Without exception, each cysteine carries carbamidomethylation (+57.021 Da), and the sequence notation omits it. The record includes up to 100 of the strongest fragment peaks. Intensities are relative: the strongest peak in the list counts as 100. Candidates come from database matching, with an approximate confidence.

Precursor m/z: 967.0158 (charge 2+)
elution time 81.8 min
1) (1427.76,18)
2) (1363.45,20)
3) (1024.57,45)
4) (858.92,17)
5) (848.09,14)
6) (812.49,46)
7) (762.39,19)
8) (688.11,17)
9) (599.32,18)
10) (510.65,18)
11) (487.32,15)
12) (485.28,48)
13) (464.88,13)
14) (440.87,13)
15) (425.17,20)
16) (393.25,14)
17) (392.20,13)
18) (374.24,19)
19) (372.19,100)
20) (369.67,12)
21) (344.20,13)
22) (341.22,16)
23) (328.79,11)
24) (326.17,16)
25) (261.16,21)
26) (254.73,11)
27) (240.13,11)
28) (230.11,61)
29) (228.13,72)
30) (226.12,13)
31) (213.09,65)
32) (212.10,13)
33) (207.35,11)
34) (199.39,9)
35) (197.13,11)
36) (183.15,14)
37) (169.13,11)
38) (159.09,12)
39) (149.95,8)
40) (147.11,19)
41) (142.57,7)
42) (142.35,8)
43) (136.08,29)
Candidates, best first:
#1 (pyro)-QFLLNYFPDPDILLNK	99%
Formula: C94H137N19O25 | Monoisotopic mass: 1932.0033 Da | Error: +7.1 ppm | Intensity explained: 61% | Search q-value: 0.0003 | Source protein: Phosphoribosylaminoimidazole-succinocarboxamide synthase (purC, A0A289GBM4) | Protein positions: 291-306 | Species: Vibrio anguillarum | Order not fixed by the main ion series: Q1-L3, P8-D9, P10-I12
Ions assigned: b3 372.19; int LN 228.13; int PD 213.09; b4 485.28; y7 812.49; y9 1024.57; immonium Y 136.08; y2 261.16; int PDPD 425.17; y3 374.24; b6 762.39; y1 147.11; b5 599.32; int LLN 341.22; int PDI 326.17; y4 487.32; a3 344.20

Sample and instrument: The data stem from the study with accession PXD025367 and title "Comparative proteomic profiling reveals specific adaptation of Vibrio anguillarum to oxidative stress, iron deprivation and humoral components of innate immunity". Material from Vibrio anguillarum was analysed. Protease: trypsin. Setup: Q Exactive, HCD.